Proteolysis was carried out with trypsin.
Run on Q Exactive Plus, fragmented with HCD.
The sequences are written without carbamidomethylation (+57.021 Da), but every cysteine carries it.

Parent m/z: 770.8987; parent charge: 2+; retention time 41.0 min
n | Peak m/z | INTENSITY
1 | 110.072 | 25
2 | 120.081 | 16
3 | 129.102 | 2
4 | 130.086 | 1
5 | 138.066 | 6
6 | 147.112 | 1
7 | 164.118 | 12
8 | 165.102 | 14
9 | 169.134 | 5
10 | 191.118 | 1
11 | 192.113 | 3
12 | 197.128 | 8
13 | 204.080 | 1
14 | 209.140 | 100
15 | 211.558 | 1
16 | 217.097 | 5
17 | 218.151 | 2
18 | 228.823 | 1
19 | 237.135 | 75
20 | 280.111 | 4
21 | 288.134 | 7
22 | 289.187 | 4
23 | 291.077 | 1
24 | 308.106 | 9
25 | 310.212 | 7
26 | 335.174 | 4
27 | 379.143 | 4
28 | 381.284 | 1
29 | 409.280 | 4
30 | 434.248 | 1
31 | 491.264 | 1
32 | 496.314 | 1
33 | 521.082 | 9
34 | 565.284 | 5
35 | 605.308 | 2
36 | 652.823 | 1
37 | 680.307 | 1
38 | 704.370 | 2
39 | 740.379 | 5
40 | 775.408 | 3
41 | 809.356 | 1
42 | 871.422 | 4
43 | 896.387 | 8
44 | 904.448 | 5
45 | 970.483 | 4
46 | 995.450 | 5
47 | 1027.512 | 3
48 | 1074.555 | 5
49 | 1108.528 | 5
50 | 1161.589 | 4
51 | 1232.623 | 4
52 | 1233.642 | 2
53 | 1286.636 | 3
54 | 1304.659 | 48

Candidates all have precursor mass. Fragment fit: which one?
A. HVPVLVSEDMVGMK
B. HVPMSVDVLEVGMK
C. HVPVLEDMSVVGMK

Option A.

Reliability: very strong, 99%
Identified fragments: a2 209.14, b2 237.14, y12 1304.66, imm H 110.07, y8 896.39, internal-VP 197.13, internal-PVL 310.21, y5 565.28, internal-VP-CO 169.13, y9 995.45, y10 1108.53, internal-VPVL 409.28, y3 335.17, y12-H2O 1286.64, y1-H2O 129.10, y12++ 652.82, y6 680.31, y1 147.11, y1-NH3 130.09, internal-PVLVS 496.31, y7 809.36, y4 434.25